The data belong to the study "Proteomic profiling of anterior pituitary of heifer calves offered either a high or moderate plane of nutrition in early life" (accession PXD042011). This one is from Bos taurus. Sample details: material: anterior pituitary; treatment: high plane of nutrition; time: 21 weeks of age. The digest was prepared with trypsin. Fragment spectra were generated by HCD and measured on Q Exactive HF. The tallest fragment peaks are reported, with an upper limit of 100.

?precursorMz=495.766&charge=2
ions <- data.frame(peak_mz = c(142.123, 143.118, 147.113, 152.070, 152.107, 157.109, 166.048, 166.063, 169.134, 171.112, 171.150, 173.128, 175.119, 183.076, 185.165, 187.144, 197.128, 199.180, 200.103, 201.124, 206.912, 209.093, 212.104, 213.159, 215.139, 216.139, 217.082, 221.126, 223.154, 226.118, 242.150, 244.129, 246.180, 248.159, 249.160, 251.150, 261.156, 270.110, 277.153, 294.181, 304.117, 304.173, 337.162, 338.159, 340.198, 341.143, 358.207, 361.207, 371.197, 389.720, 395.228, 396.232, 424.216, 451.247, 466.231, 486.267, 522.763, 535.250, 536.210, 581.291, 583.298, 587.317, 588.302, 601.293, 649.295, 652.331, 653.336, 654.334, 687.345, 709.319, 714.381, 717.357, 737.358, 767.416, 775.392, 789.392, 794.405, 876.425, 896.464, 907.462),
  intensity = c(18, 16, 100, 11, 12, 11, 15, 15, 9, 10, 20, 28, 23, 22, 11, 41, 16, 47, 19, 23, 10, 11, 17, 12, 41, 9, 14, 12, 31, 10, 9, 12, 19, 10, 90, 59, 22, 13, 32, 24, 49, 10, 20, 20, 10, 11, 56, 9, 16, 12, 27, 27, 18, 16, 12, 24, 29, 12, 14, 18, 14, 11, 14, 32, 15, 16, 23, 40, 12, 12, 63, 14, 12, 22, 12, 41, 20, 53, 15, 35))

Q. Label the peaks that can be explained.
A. 147.113 y1 | 226.118 internal-GAP | 244.129 y2-17 | 249.160 a2 | 261.156 y2 | 277.153 b2 | 340.198 y3-18 | 341.143 internal-DGAP | 358.207 y3 | 486.267 y5 | 601.293 y6 | 714.381 y7

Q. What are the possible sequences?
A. IYLDGAPNK
Probability correct: 99%

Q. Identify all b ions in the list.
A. b2.